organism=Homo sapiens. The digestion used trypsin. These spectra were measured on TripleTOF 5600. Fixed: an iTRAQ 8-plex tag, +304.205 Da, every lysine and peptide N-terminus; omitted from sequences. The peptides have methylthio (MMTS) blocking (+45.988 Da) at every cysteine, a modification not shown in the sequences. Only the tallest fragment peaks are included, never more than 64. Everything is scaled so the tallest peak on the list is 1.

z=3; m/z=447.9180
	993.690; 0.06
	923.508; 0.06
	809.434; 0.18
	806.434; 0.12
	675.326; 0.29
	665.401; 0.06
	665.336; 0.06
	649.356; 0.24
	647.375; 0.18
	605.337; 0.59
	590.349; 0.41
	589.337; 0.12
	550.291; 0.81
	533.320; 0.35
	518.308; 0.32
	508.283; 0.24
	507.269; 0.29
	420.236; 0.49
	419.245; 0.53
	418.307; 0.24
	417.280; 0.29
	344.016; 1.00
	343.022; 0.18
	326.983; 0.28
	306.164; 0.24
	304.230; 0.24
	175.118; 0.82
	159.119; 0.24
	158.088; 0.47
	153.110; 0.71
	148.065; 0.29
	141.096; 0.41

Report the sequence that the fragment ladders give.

The precursor sits at m/z 447.9180 with charge 3+, so the neutral mass is 1340.732 Da.

The y ions, taken from the C-terminus, build up from water plus a proton (19.018):
y1 175.118: +156.100 = R
y2 306.164: +131.046 = M
y3 419.245: +113.081 = L/I
y4 518.308: +99.063 = V
y5 605.337: +87.029 = S
y7 809.434: +204.097 = a gap that fits F + G (order open)
From the end of the y ladder to the whole peptide (MH+): 532.31 = a gap that fits D + L/I, or E + V, or M + P, or N + N, after taking off the terminal +304.21 (order open)

b series, read from the N-terminus, beginning at a proton (1.007):
b2 533.320: +532.313 = a gap that fits D + L/I, or E + V, or M + P, after taking off the terminal +304.21 (order open)
b3 590.349: +57.029 = G
b? 923.508: +333.159 = a gap that fits F + W (order open)
Delta (MH+ - H2O - last b): 400.22 = unidentified residues

b 590.349 plus y 605.337 differs from the neutral mass plus two protons by 147.06 = F

Combined: <532.313>GFSVLMR. These steps give only the mass of each gap. L stands for leucine or isoleucine, which have the same mass.

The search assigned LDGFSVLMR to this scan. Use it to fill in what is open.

532.313 = (+304.21)-LD (calculated 532.316)
The whole peptide comes to 1340.743 Da, against 1340.732 measured.

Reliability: 0.90
Interpreted peaks:
y1	175.118
y2	306.164
y3	419.245
y4	518.308
b2	533.320
b3	590.349
y5	605.337
b5-H2O	806.434
y7	809.434
b6	923.508